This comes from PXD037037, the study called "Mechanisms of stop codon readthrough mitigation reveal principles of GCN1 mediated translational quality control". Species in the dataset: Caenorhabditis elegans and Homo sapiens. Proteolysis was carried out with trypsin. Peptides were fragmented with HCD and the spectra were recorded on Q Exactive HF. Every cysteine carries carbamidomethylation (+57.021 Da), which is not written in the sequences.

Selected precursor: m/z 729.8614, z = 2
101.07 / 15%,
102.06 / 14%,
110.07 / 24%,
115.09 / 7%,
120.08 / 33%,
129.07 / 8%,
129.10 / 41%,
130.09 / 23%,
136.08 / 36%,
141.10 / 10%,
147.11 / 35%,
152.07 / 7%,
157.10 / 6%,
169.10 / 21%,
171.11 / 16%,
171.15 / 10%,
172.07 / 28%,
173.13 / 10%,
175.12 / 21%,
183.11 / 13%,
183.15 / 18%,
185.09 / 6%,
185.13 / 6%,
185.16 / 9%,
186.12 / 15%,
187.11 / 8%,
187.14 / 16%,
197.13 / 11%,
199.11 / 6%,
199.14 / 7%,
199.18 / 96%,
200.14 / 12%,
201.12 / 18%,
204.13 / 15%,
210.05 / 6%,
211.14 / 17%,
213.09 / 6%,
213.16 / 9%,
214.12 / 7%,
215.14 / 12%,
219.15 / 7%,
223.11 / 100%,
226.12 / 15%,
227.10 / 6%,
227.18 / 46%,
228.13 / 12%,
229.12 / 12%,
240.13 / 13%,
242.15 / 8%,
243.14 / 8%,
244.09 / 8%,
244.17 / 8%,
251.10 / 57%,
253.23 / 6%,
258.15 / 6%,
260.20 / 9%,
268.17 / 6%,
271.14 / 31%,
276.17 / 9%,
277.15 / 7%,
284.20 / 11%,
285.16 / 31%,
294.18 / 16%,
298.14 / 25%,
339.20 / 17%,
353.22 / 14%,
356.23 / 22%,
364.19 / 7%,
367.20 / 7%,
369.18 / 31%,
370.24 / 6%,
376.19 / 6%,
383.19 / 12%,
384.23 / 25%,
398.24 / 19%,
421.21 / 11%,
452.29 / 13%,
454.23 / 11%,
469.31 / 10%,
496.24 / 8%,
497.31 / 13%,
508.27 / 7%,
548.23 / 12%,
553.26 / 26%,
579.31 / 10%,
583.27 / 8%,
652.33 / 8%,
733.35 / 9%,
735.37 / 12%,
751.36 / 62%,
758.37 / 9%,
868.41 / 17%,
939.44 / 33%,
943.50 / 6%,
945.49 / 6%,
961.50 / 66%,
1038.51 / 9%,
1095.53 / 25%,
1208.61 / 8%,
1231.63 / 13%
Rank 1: SYLGVADTVGSDFK (confident)
Chemical formula: C65H99N15O23 | Monoisotopic mass: 1457.7038 Da | Matched intensity: 32% | Bond coverage: 10 of 13 | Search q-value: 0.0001 | Protein match: Peptidase A1 domain-containing protein (asp-13, Q22972) | Residues: 161-174 | Protein's organism: Caenorhabditis elegans
Explained peaks:
imm F 120.08
y1-H2O 129.10
y1-NH3 130.09
imm Y 136.08
y1 147.11
a2 223.11
internal GVA 228.13
internal TVG-H2O 240.13
b2 251.10
internal TVG 258.15
y2-NH3 277.15
y2 294.18
b3 364.19
b4 421.21
y4 496.24
y5 553.26
y6 652.33
y7-H2O 735.37
y8 868.41
y9 939.44
y10 1038.51
y11 1095.53
y12 1208.61